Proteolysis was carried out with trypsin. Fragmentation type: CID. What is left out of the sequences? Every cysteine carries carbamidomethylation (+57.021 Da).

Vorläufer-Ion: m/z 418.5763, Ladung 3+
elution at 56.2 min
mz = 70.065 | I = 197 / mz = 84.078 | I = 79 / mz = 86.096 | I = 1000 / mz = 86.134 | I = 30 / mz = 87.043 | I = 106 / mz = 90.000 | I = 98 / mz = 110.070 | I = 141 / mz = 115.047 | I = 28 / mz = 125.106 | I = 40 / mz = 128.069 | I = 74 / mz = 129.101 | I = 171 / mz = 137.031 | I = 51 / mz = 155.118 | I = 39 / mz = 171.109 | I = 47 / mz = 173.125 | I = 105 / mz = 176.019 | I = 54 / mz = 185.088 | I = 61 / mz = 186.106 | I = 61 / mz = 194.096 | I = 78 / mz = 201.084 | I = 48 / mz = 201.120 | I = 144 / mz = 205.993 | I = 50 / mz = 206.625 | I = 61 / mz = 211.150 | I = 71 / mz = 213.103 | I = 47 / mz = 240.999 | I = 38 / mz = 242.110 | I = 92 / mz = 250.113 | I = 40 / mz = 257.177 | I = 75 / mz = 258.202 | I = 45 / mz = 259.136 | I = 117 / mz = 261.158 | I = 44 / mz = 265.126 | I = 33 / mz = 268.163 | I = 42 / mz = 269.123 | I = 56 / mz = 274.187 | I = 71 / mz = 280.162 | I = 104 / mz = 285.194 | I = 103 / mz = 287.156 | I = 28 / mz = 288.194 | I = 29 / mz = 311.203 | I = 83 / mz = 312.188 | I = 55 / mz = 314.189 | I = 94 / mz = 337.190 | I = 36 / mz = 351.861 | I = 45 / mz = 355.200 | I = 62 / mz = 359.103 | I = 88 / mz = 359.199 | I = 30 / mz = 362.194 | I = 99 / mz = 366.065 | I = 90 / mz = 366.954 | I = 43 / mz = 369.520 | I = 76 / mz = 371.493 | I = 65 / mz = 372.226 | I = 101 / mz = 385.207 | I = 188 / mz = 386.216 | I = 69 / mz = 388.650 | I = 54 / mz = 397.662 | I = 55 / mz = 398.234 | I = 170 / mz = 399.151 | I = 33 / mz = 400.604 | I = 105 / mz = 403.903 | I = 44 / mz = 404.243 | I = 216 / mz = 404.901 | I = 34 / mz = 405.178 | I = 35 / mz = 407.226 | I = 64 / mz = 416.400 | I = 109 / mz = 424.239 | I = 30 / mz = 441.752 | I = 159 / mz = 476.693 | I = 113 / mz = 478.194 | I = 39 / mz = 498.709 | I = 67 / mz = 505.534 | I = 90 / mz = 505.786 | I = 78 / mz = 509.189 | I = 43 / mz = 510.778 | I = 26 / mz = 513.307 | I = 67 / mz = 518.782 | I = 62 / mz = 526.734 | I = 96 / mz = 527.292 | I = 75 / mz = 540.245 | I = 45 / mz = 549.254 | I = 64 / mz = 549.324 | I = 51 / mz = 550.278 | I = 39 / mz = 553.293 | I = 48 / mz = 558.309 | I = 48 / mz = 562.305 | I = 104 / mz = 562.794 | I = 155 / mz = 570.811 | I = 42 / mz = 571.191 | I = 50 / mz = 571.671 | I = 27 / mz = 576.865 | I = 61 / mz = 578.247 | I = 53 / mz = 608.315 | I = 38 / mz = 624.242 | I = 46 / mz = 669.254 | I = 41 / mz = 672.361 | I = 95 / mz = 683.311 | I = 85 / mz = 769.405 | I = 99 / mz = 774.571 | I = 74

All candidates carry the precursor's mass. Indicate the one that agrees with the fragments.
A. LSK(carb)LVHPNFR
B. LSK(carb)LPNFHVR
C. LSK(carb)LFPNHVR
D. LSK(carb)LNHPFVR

LSK(carb)LPNFHVR, choice B. Matched b and y ions by option: 7 for A, 10 for B, 8 for C and 8 for D.

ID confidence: 90%
Explained peaks: 70.07 is imm. P, 86.10 is imm. L/I, 110.07 is imm. H, 173.13 is a2, 201.12 is b2, 274.19 is y2, 355.20 is b3-NH3, 372.23 is b3, 385.21 is y6++, 441.75 is y7++, 518.78 is y8-NH3++, 527.29 is y8++, 558.31 is y4, 562.31 is y9-NH3++, 570.81 is y9++, 672.36 is y5, 769.41 is y6